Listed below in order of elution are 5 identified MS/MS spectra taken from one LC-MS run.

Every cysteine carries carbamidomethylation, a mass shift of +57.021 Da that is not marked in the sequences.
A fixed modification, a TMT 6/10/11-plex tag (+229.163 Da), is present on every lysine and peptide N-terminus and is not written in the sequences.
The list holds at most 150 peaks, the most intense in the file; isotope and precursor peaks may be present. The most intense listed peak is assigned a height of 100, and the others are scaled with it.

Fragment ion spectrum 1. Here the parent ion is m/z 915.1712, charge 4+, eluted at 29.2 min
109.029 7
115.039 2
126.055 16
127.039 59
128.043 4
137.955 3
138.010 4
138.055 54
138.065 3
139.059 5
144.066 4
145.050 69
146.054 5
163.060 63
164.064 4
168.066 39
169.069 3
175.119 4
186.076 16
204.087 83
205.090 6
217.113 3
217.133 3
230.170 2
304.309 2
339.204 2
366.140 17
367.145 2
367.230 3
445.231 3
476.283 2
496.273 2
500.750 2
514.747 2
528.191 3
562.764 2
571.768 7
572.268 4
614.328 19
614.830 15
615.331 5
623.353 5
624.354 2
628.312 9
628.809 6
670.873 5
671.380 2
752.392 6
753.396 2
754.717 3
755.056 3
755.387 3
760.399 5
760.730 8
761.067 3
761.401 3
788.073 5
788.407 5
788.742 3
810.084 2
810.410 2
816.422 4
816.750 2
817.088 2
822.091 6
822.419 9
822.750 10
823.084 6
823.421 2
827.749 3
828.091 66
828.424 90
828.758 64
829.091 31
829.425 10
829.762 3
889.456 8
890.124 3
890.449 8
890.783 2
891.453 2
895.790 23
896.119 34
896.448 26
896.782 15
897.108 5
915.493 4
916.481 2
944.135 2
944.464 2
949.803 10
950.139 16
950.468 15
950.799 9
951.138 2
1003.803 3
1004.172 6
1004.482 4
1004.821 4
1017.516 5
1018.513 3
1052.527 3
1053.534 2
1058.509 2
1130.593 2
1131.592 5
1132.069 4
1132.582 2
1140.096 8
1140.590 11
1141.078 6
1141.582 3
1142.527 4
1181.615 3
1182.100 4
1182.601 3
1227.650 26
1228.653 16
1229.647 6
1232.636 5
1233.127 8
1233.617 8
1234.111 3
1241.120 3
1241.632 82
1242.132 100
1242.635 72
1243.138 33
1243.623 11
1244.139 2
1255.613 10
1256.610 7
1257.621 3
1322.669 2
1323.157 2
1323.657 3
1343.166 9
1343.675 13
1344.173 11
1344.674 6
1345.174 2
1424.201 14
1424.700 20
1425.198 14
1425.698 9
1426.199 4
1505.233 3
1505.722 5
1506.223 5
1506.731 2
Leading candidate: HEN(+1378.48)NTNLPIQHEFSLTR - fairly high, 90%
Mods: an N-glycan of composition HexNAc2Hex6 on N3
Theoretical neutral mass: 3656.6414 Da
Assigned peaks: 138.055 [HexNAc fragment] | 139.059 [HexNAc fragment+i] | 144.066 [HexNAc fragment] | 168.066 [HexNAc-2H2O] | 169.069 [HexNAc-2H2O+i] | 175.119 [y1] | 186.076 [HexNAc-H2O] | 204.087 [HexNAc] | 205.090 [HexNAc+i] | 230.170 [whole tag] | 339.204 [int(PIQ)] | 366.140 [HexHexNAc] | 367.145 [HexHexNAc+i] | 367.230 [b1] | 445.231 [y7^2] | 476.283 [y4] | 496.273 [b2] | 500.750 [y8-17^2] | 528.191 [Hex2HexNAc] | 614.328 [y10^2] | 614.830 [y10^2+i] | 615.331 [y10^2+2i] | 623.353 [y5] | 624.354 [y5+i] | 670.873 [y11^2] | 671.380 [y11^2+i] | 752.392 [y6] | 753.396 [y6+i] | 760.399 [Y0^3] | 760.730 [Y0^3+i] | 761.067 [Y0^3+2i] | 761.401 [Y0^3+3i] | 828.091 [Y1^3] | 828.424 [Y1^3+i] | 828.758 [Y1^3+2i] | 829.091 [Y1^3+3i] | 889.456 [y7] | 895.790 [Y2^3] | 896.119 [Y2^3+i] | 896.448 [Y2^3+2i] | 896.782 [Y2^3+3i] | 949.803 [Y3^3] | 950.139 [Y3^3+i] | 950.468 [Y3^3+2i] | 950.799 [Y3^3+3i] | 1017.516 [y8] | 1018.513 [y8+i] | 1052.527 [b7] | 1053.534 [b7+i] | 1130.593 [y9] | 1140.096 [Y0^2] | 1140.590 [Y0^2+i] | 1227.650 [y10] | 1228.653 [y10+i] | 1229.647 [y10+2i] | 1241.632 [Y1^2] | 1242.132 [Y1^2+i] | 1242.635 [Y1^2+2i] | 1243.138 [Y1^2+3i] | 1343.166 [Y2^2] | 1343.675 [Y2^2+i] | 1344.173 [Y2^2+2i] | 1344.674 [Y2^2+3i] | 1424.201 [Y3^2] | 1424.700 [Y3^2+i] | 1425.198 [Y3^2+2i] | 1425.698 [Y3^2+3i] | 1505.233 [Y4^2]

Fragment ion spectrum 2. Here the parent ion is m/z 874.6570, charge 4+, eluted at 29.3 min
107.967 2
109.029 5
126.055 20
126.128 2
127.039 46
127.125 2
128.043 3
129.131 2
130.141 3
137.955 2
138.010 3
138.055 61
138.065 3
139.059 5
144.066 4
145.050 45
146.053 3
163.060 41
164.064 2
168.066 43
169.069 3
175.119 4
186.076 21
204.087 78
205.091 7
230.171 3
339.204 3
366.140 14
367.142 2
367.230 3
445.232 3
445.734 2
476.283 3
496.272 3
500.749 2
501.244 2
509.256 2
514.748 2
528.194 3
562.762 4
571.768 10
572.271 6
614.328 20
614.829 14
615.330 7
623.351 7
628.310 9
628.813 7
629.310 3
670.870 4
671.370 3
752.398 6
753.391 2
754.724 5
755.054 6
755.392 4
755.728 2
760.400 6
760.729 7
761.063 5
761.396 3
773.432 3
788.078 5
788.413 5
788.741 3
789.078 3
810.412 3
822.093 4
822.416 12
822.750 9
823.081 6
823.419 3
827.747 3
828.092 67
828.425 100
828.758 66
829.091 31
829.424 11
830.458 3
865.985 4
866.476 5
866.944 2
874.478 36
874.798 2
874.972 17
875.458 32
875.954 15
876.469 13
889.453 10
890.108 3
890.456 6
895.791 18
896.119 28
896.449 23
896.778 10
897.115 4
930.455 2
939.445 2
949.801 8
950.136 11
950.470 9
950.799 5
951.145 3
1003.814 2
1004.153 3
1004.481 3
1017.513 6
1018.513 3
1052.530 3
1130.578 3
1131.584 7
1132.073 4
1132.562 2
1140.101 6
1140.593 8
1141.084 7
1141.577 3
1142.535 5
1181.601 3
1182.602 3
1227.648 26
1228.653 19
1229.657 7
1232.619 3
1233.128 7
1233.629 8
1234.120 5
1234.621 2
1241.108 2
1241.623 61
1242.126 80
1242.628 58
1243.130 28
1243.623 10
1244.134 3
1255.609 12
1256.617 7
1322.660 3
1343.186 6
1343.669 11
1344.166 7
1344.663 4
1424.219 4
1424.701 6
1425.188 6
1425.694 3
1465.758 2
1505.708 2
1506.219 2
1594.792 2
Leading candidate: HEN(+1216.42)NTNLPIQHEFSLTR - fairly high, 90%
Mods: an N-glycan of composition HexNAc2Hex5 on N3
Theoretical neutral mass: 3494.5886 Da
Assigned peaks: 126.128 [reporter] | 127.125 [reporter] | 129.131 [reporter] | 130.141 [reporter] | 138.055 [HexNAc fragment] | 139.059 [HexNAc fragment+i] | 144.066 [HexNAc fragment] | 168.066 [HexNAc-2H2O] | 169.069 [HexNAc-2H2O+i] | 175.119 [y1] | 186.076 [HexNAc-H2O] | 204.087 [HexNAc] | 205.091 [HexNAc+i] | 230.171 [whole tag] | 339.204 [int(PIQ)] | 366.140 [HexHexNAc] | 367.142 [HexHexNAc+i] | 367.230 [b1] | 445.232 [y7^2] | 445.734 [y7^2+i] | 476.283 [y4] | 496.272 [b2] | 500.749 [y8-17^2] | 509.256 [y8^2] | 528.194 [Hex2HexNAc] | 614.328 [y10^2] | 614.829 [y10^2+i] | 615.330 [y10^2+2i] | 623.351 [y5] | 670.870 [y11^2] | 671.370 [y11^2+i] | 752.398 [y6] | 760.400 [Y0^3] | 760.729 [Y0^3+i] | 761.063 [Y0^3+2i] | 761.396 [Y0^3+3i] | 828.092 [Y1^3] | 828.425 [Y1^3+i] | 828.758 [Y1^3+2i] | 829.091 [Y1^3+3i] | 889.453 [y7] | 890.456 [y7+i] | 895.791 [Y2^3] | 896.119 [Y2^3+i] | 896.449 [Y2^3+2i] | 896.778 [Y2^3+3i] | 939.445 [b6] | 949.801 [Y3^3] | 950.136 [Y3^3+i] | 950.470 [Y3^3+2i] | 950.799 [Y3^3+3i] | 1003.814 [Y4^3] | 1004.153 [Y4^3+i] | 1004.481 [Y4^3+2i] | 1017.513 [y8] | 1018.513 [y8+i] | 1052.530 [b7] | 1131.584 [b8-18] | 1140.101 [Y0^2] | 1140.593 [Y0^2+i] | 1227.648 [y10] | 1228.653 [y10+i] | 1229.657 [y10+2i] | 1241.623 [Y1^2] | 1242.126 [Y1^2+i] | 1242.628 [Y1^2+2i] | 1243.130 [Y1^2+3i] | 1343.186 [Y2^2]

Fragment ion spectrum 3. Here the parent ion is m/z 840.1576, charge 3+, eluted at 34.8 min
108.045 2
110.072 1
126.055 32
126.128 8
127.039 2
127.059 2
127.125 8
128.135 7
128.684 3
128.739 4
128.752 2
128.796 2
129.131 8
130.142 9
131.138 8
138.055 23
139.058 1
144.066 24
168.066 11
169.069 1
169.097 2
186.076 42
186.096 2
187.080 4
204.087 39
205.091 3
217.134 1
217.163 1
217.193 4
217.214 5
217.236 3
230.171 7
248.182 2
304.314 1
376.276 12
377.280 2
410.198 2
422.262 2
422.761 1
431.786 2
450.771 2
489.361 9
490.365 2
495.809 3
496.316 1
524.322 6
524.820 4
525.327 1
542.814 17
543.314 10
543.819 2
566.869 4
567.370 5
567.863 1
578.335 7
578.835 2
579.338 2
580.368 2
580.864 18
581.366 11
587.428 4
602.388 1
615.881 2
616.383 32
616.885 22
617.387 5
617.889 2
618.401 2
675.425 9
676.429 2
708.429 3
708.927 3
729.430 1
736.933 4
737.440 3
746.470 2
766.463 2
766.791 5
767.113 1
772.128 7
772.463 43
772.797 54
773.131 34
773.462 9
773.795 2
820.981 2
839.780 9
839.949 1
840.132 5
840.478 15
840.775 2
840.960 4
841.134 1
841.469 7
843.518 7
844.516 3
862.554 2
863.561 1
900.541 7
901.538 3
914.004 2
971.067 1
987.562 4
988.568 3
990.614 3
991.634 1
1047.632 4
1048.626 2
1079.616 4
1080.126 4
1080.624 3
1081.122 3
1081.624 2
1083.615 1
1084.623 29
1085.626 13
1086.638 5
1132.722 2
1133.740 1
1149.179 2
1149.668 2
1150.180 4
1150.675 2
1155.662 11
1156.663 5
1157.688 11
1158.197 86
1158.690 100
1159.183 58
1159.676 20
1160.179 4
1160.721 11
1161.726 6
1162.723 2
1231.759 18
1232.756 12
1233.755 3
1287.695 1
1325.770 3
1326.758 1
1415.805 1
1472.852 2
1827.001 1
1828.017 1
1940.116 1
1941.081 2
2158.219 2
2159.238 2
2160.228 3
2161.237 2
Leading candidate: KFQQGIAPS(+203.08)GPAGELK - fairly high, 90%
Mods: O-linked sugar of composition HexNAc1 on S9
Theoretical neutral mass: 2517.4411 Da
Assigned peaks: 126.128 [reporter] | 127.125 [reporter] | 128.135 [reporter] | 129.131 [reporter] | 130.142 [reporter] | 131.138 [reporter] | 138.055 [HexNAc fragment] | 139.058 [HexNAc fragment+i] | 144.066 [HexNAc fragment] | 168.066 [HexNAc-2H2O] | 169.069 [HexNAc-2H2O+i] | 169.097 [int(AP)] | 186.076 [HexNAc-H2O] | 187.080 [HexNAc-H2O+i] | 204.087 [HexNAc] | 205.091 [HexNAc+i] | 230.171 [whole tag] | 376.276 [y1] | 377.280 [y1+i] | 422.262 [y6^2] | 422.761 [y6^2+i] | 431.786 [b3^2] | 450.771 [y7^2] | 489.361 [y2] | 490.365 [y2+i] | 495.809 [b4^2] | 524.322 [b5^2] | 524.820 [b5^2+i] | 525.327 [b5^2+2i] | 542.814 [y9^2] | 543.314 [y9^2+i] | 543.819 [y9^2+2i] | 578.335 [y10^2] | 578.835 [y10^2+i] | 579.338 [y10^2+2i] | 580.864 [b6^2] | 581.366 [b6^2+i] | 587.428 [b1] | 616.383 [b7^2] | 616.885 [b7^2+i] | 617.387 [b7^2+2i] | 617.889 [b7^2+3i] | 618.401 [y3] | 675.425 [y4] | 676.429 [y4+i] | 708.429 [b9^2] | 708.927 [b9^2+i] | 729.430 [y5-17] | 736.933 [b10^2] | 737.440 [b10^2+i] | 746.470 [y5] | 772.463 [Y0^3] | 772.797 [Y0^3+i] | 773.131 [Y0^3+2i] | 773.462 [Y0^3+3i] | 820.981 [b12^2] | 843.518 [y6] | 844.516 [y6+i] | 862.554 [b3] | 863.561 [b3+i] | 900.541 [y7] | 901.538 [y7+i] | 914.004 [b14^2] | 987.562 [y8] | 988.568 [y8+i] | 990.614 [b4] | 1047.632 [b5] | 1048.626 [b5+i] | 1084.623 [y9] | 1085.626 [y9+i] | 1086.638 [y9+2i] | 1132.722 [a6] | 1155.662 [y10] | 1156.663 [y10+i] | 1158.197 [Y0^2] | 1158.690 [Y0^2+i] | 1159.183 [Y0^2+2i] | 1159.676 [Y0^2+3i] | 1160.721 [b6] | 1161.726 [b6+i] | 1162.723 [b6+2i] | 1231.759 [b7] | 1232.756 [b7+i] | 1233.755 [b7+2i] | 1325.770 [y12] | 1472.852 [b10] | 1827.001 [b14] | 1828.017 [b14+i] | 1940.116 [b15]

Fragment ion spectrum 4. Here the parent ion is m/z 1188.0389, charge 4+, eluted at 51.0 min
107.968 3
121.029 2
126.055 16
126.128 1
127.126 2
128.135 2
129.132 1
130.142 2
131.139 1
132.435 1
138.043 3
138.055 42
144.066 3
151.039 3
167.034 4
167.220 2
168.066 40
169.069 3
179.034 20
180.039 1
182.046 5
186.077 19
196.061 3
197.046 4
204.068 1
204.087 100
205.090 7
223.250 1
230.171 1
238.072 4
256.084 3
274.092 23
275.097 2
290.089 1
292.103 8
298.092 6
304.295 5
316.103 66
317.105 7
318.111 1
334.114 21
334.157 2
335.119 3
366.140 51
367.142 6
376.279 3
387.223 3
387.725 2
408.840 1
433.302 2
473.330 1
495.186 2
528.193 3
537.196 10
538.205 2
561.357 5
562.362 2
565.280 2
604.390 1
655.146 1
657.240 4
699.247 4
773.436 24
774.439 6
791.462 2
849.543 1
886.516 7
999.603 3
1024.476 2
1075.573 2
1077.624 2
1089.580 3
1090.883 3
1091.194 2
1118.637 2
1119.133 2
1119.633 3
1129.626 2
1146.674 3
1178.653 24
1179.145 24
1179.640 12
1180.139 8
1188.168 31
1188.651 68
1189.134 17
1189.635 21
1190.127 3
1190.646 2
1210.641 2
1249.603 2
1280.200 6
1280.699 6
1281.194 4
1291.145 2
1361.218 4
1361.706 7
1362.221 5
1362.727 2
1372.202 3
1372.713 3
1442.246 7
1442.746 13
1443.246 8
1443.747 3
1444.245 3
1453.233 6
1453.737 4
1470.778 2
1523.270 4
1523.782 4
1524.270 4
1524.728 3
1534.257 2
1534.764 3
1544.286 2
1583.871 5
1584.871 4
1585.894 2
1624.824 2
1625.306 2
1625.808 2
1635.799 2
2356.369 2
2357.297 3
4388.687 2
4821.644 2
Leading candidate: YTGNASALFILPDQGK plus an N-glycan near 2596 Da; its composition is open - fairly high, 90%
Assigned peaks: 126.128 [reporter] | 127.126 [reporter] | 128.135 [reporter] | 129.132 [reporter] | 130.142 [reporter] | 131.139 [reporter] | 138.055 [HexNAc fragment] | 144.066 [HexNAc fragment] | 168.066 [HexNAc-2H2O] | 169.069 [HexNAc-2H2O+i] | 186.077 [HexNAc-H2O] | 204.087 [HexNAc] | 205.090 [HexNAc+i] | 230.171 [whole tag] | 274.092 [NeuAc-H2O] | 275.097 [NeuAc-H2O+i] | 292.103 [NeuAc] | 366.140 [HexHexNAc] | 367.142 [HexHexNAc+i] | 376.279 [y1] | 387.223 [y5^2] | 387.725 [y5^2+i] | 433.302 [y2] | 528.193 [Hex2HexNAc] | 561.357 [y3] | 562.362 [y3+i] | 657.240 [HexHexNAcNeuAc] | 773.436 [y5] | 774.439 [y5+i] | 886.516 [y6] | 999.603 [y7] | 1146.674 [y8] | 1178.653 [Y1^2] | 1179.145 [Y1^2+i] | 1179.640 [Y1^2+2i] | 1180.139 [Y1^2+3i] | 1280.200 [Y2^2] | 1280.699 [Y2^2+i] | 1281.194 [Y2^2+2i] | 1361.218 [Y3^2] | 1442.246 [Y4^2] | 1442.746 [Y4^2+i] | 1443.246 [Y4^2+2i] | 1443.747 [Y4^2+3i] | 1523.270 [Y5^2] | 1523.782 [Y5^2+i] | 1585.894 [y13-17]

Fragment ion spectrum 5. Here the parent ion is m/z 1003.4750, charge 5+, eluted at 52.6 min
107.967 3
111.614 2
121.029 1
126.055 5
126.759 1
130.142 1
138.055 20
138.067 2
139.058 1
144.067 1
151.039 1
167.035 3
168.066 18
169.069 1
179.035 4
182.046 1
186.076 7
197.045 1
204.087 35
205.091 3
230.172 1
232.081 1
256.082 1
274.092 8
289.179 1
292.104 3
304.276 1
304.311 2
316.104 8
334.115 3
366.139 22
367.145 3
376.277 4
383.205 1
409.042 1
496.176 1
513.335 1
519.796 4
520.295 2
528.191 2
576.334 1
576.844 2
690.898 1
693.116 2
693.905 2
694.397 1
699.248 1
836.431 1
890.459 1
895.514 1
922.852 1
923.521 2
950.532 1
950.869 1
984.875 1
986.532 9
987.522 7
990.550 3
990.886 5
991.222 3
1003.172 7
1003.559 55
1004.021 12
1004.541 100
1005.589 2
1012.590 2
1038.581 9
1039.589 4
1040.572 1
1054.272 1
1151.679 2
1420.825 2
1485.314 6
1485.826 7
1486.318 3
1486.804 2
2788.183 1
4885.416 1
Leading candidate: QILEGLEFN(+2245.80)LTQIPEADIHK with an M+1 precursor - fairly high, 90%
Mods: an N-glycan of composition HexNAc5Hex4NeuAc2 on N9
Theoretical neutral mass: 5011.3359 Da
Assigned peaks: 130.142 [reporter] | 138.055 [HexNAc fragment] | 139.058 [HexNAc fragment+i] | 144.067 [HexNAc fragment] | 168.066 [HexNAc-2H2O] | 169.069 [HexNAc-2H2O+i] | 186.076 [HexNAc-H2O] | 204.087 [HexNAc] | 205.091 [HexNAc+i] | 230.172 [whole tag] | 274.092 [NeuAc-H2O] | 292.104 [NeuAc] | 366.139 [HexHexNAc] | 367.145 [HexHexNAc+i] | 376.277 [y1] | 513.335 [y2] | 519.796 [y7^2] | 520.295 [y7^2+i] | 528.191 [Hex2HexNAc] | 576.334 [y8^2] | 690.898 [y10^2] | 922.852 [Y0^3] | 923.521 [y6-18] | 990.550 [y15-17^2] | 1012.590 [b7] | 1038.581 [y7] | 1039.589 [y7+i] | 1151.679 [y8] | 1485.314 [Y1^2] | 1485.826 [Y1^2+i] | 1486.318 [Y1^2+2i]

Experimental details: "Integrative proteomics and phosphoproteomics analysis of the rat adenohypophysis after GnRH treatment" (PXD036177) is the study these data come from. Derived from Rattus norvegicus. Experimental condition: material: adenohypophysis; multiplexed conditions: negative control and GnRH (gonadorelin) treated. Cleavage enzyme: trypsin. Fragmentation by HCD; spectra measured on Q Exactive HF.